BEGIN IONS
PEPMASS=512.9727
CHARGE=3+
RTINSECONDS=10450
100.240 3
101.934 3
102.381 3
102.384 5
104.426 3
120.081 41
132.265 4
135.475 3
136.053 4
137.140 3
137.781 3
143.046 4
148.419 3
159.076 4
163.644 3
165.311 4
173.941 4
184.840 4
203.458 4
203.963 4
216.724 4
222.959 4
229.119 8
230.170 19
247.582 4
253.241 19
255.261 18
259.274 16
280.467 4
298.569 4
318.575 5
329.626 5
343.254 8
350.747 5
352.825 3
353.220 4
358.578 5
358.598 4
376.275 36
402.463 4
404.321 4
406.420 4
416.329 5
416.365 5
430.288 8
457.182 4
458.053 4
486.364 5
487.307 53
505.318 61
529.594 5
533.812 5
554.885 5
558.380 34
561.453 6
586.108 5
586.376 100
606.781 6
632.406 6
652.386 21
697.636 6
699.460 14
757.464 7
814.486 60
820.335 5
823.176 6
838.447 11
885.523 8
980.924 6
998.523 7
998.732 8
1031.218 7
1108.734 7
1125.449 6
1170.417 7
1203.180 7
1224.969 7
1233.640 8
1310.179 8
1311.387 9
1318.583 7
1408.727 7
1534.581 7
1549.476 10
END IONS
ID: [+229.1629]-LSGVLDAFEK[+229.1629]
Assignment confidence: 0.99
Error: -0.1 ppm; Matched intensity: 55%; Backbone bonds with an ion: 9 of 9; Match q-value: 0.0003; Species: Mytilus galloprovincialis; Precursor neutral mass: 1535.896 Da; Residues the ladder does not order: none
Peak identities: 586.38 = b4, 505.32 = y2, 814.49 = b6, 487.31 = b3, 120.08 = F immonium, 376.28 = y1, 558.38 = a4, 652.39 = y3, 230.17 = whole tag, 699.46 = b5, 838.45 = y5, 229.12 = internal-LD, 343.25 = b1, 430.29 = b2, 885.52 = b7

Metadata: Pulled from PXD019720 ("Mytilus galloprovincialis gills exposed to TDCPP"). The sample was sourced from Mytilus galloprovincialis. Conditions of this sample: run type: fraction series; material: gills; mixed conditions: control, solvent control (acetone) and TDCPP 10 µg/L at 7 and 28 days; extract: high pH reversed-phase peptide fraction; fraction: fraction 6. Proteolytic enzyme: trypsin. Mass spectrometer: LTQ Orbitrap Elite.